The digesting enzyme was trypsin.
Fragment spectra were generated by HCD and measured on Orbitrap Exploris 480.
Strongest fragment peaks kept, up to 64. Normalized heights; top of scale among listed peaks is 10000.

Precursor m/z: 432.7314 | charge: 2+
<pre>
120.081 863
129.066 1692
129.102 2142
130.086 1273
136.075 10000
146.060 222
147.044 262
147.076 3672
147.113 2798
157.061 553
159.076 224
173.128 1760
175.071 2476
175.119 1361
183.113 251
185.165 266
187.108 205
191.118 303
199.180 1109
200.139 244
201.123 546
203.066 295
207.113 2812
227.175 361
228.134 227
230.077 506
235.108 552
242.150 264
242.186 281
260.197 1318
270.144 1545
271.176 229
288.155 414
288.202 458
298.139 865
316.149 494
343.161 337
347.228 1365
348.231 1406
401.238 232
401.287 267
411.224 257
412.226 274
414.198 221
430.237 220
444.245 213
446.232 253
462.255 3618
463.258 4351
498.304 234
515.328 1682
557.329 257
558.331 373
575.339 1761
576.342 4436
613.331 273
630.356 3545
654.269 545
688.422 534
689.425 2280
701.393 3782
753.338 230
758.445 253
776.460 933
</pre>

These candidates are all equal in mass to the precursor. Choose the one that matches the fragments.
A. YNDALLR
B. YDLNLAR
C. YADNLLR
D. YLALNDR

Answer: C

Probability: 0.99
Assignments:
| m/z | ion |
|---|---|
| 136.075 | Y immonium |
| 175.119 | y1 |
| 207.113 | a2 |
| 235.108 | b2 |
| 271.176 | y2-NH3 |
| 288.202 | y2 |
| 343.161 | DNL internal |
| 401.287 | y3 |
| 414.198 | ADNL internal |
| 498.304 | y4-NH3 |
| 515.328 | y4 |
| 613.331 | y5-NH3 |
| 630.356 | y5 |
| 701.393 | y6 |